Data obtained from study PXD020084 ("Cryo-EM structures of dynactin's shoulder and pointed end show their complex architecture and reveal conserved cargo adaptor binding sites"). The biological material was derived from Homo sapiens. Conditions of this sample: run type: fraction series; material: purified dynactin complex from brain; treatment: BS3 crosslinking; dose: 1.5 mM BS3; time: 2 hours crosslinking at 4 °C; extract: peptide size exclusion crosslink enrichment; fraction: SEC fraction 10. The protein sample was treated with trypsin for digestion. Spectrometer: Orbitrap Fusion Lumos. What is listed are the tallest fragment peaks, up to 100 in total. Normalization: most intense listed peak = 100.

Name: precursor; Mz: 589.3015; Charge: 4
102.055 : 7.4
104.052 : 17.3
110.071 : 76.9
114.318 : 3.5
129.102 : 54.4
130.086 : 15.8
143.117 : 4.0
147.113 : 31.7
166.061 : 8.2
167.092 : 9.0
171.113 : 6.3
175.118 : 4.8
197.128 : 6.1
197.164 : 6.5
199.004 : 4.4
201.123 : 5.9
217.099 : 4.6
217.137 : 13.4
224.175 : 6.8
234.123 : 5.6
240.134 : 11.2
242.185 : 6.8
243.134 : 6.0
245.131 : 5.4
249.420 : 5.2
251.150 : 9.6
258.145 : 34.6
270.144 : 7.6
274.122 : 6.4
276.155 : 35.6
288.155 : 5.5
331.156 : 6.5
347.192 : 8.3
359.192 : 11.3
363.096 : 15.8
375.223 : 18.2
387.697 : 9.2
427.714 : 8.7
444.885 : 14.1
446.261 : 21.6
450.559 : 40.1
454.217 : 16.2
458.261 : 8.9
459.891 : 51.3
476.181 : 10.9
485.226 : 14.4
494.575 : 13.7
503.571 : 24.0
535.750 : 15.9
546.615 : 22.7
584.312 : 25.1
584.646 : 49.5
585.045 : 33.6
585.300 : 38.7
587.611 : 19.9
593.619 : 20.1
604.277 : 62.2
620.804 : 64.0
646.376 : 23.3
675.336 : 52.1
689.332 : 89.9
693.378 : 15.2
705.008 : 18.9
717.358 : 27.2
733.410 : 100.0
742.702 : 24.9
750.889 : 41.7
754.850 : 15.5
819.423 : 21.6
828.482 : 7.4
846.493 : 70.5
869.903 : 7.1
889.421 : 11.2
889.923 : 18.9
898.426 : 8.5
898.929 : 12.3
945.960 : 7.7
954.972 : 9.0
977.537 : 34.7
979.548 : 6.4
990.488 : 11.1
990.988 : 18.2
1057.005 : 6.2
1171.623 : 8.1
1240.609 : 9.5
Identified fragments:
147.113 → y1
276.155 → y2
375.223 → y3
446.261 → y4
646.376 → y6
733.410 → y7
846.493 → y8
977.537 → y9
1171.623 → y11
693.378 → y13^2
750.889 → y14^2
819.423 → y15^2
546.615 → y15^3
584.312 → y16^3
1057.005 → y19^2
705.008 → y19^3
742.702 → y20^3
242.185 → b2
245.131 → b4^2
604.277 → b5
717.358 → b6
427.714 → b7^2
485.226 → b8^2
535.750 → b9^2
1240.609 → b11
620.804 → b11^2
689.332 → b12^2
459.891 → b12^3
754.850 → b13^2
503.571 → b13^3
898.426 → b16^2
954.972 → b17^2
990.488 → b18^2
129.102 → y1-H2O
130.086 → y1-NH3
258.145 → y2-H2O
828.482 → y8-H2O
224.175 → b2-H2O
889.421 → b16-H2O^2
945.960 → b17-H2O^2
585.045 → prec-NH3^4
143.117 → int. LG-CO
171.113 → int. LG
201.123 → int. LS
251.150 → int. IH
270.144 → int. LSS-H2O
274.122 → int. LC[Carbamidomethyl]
288.155 → int. LSS
359.192 → int. SSLA
363.096 → int. C[Carbamidomethyl]SD
476.181 → int. LC[Carbamidomethyl]SD
102.055 → immonium E
104.052 → immonium M
110.071 → immonium H
584.646 → y16^3 13C
585.300 → prec-NH3^4 13C
889.923 → b16-H2O^2 13C
898.929 → b16^2 13C
990.988 → b18^2 13C
Assignment: KLC[Carbamidomethyl]SDIHDTLGHMLSSLAVEK (99%)
PTMs: carbamidomethylation on C3 | Elemental formula: C100H168N28O33S2 | Precursor error: -0.0 ppm | Bond coverage: 19 of 20 | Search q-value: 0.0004 | Neutral mass: 2353.177 Da | Residues the ladder does not order: C3-S4